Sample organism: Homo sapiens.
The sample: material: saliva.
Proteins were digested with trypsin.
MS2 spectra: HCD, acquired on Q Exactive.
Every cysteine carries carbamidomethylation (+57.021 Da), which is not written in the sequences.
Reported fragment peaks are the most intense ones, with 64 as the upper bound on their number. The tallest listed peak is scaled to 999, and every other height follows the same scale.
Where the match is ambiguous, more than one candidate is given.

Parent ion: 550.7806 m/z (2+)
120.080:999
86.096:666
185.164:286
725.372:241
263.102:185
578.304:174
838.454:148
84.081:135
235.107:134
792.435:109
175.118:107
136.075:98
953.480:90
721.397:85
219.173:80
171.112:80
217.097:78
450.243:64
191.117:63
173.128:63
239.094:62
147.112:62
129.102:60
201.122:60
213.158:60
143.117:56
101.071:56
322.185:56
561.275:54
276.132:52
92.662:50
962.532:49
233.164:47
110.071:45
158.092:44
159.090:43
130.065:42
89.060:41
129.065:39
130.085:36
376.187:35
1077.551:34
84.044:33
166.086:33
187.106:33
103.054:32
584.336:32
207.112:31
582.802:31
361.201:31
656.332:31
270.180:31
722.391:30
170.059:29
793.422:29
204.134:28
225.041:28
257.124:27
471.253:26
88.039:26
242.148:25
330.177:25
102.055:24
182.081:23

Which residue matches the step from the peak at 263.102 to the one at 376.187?
The two peaks differ by 113.085; this matches leucine or isoleucine (L/I), residue mass 113.084.

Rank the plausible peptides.
FDLFQQFR (0.99)

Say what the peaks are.
Imm-Q-NH3: 84.04
Imm-L/I: 86.10
Imm-D: 88.04
Imm-Q: 101.07
Imm-F: 120.08
y1-NH3: 158.09
y1: 175.12
a2: 235.11
QQ internal: 257.12
b2: 263.10
FQ internal: 276.13
y2: 322.19
b3: 376.19
y3: 450.24
y4-NH3: 561.28
y4: 578.30
y5: 725.37
y6: 838.45
y7: 953.48

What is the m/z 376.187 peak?
mz=376.187; ion=b3; description=the first 3 residues (FDL), charge 1+

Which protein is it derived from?
Serpin B3 (SERPINB3, P29508), residues 13 to 20; it is shared, with other genes numbering 1.